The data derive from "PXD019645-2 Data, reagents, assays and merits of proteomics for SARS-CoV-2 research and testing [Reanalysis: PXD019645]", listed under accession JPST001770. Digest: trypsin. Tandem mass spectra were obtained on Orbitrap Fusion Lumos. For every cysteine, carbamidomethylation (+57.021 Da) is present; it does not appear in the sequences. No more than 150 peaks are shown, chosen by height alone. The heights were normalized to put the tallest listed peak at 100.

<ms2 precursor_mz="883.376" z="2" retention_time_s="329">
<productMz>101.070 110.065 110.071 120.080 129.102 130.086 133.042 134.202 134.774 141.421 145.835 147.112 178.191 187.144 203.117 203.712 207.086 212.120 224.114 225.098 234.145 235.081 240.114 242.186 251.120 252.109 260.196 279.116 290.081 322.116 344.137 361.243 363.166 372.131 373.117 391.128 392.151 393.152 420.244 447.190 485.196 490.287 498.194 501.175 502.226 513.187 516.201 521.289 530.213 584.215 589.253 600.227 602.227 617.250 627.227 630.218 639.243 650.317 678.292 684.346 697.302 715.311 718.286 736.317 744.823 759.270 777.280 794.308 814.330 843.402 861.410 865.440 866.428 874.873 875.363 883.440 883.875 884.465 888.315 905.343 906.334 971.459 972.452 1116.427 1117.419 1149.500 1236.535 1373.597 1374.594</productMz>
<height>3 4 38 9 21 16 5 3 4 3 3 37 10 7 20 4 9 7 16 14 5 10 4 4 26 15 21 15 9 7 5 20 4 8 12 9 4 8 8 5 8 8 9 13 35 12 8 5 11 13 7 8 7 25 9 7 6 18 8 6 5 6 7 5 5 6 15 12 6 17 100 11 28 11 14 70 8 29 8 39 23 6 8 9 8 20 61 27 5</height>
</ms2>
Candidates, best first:
1) FMNHSCQPNCETLK (0.99)
Mods: only the fixed ones | Formula: C72H112N22O24S3 | Calculated monoisotopic mass: 1764.7382 Da | Intensity explained: 65% | Residues whose order the peaks leave open: F1-M2, P8-N9
What each peak is: 101.070 = Q immonium | 110.071 = H immonium | 120.080 = F immonium | 129.102 = y1-18 | 130.086 = y1-17 | 133.042 = C(cam) immonium | 147.112 = y1 | 207.086 = int(HS-18) | 224.114 = int(NH-28) | 225.098 = int(HS) | 242.186 = y2-18 | 251.120 = a2 | 252.109 = int(NH) | 260.196 = y2 | 279.116 = b2 | 290.081 = int(CE) | 361.243 = y3 | 372.131 = int(PNC) | 373.117 = int(CET-18) | 391.128 = int(CET) | 490.287 = y4 | 501.175 = int(PNCE) | 502.226 = a4 | 513.187 = b4-17 | 530.213 = b4 | 589.253 = a5 | 600.227 = b5-17 | 602.227 = int(PNCET) | 617.250 = b5 | 630.218 = b10-17^2 | 650.317 = y5 | 678.292 = y11-18^2 | 715.311 = int(PNCETL) | 759.270 = b6-18 | 777.280 = b6 | 843.402 = y7-18 | 861.410 = y7 | 888.315 = b7-17 | 905.343 = b7 | 971.459 = y8-18 | 972.452 = y8-17 | 1116.427 = b9 | 1149.500 = y9 | 1236.535 = y10 | 1373.597 = y11 | 1374.594 = y11 isotope